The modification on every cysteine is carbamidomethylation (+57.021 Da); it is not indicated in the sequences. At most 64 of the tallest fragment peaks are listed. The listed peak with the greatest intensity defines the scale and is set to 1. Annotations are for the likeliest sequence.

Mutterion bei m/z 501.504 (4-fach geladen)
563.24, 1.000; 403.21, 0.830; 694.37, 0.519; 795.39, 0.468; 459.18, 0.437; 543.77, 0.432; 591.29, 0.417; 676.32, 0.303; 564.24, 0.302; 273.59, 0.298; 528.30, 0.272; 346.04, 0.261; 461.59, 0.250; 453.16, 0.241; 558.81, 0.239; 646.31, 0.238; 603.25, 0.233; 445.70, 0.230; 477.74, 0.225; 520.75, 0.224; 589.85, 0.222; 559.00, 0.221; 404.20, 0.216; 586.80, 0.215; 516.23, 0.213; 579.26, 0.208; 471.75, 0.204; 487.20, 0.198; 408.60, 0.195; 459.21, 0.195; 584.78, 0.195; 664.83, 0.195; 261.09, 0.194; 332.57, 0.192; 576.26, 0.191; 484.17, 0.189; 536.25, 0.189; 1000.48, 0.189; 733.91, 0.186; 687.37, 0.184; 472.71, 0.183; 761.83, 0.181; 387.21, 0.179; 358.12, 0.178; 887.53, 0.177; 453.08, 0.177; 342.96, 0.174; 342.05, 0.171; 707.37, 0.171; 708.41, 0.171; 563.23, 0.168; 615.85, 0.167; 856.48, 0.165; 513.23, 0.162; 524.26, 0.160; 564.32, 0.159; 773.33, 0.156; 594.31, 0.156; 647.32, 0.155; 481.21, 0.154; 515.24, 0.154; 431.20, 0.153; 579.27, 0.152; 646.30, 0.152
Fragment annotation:
- 403.21: y3 +LDR
- 563.24: y4 +C
- 676.32: y5 +L
- 358.12: b3 +GHY
- 459.18: b4 +T
- 1000.48: b8
- 773.33: y6-18 or y12^2
- 404.20: y3 iso1
- 564.24: y4 iso1
Possible peptides: {"GHYTIGK(gg)EIVDLCLDR": "98%"}
Molecular formula: C86H139N25O28S; Calculated mass: 2001.9942 Da; Share of listed intensity explained: 23%; Bond coverage: 6 of 15; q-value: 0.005; Measured neutral mass: 2001.987 Da

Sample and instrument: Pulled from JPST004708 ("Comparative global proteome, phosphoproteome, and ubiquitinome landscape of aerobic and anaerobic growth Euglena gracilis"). Sample source (organism): Euglena gracilis. Recorded for this sample: strain: NIES-48; material: cells; treatment: anaerobic (sealed, dark, no shaking, 2 days); medium: nitrogen-free modified Cramer-Myers medium pH 3.5; extract: K-epsilon-GG ubiquitin remnant peptide enrichment; method: timsTOF HT, 60 min gradient, DDA. Proteolysis was carried out with trypsin. MS2 resolution: low (0.5 m/z tolerance).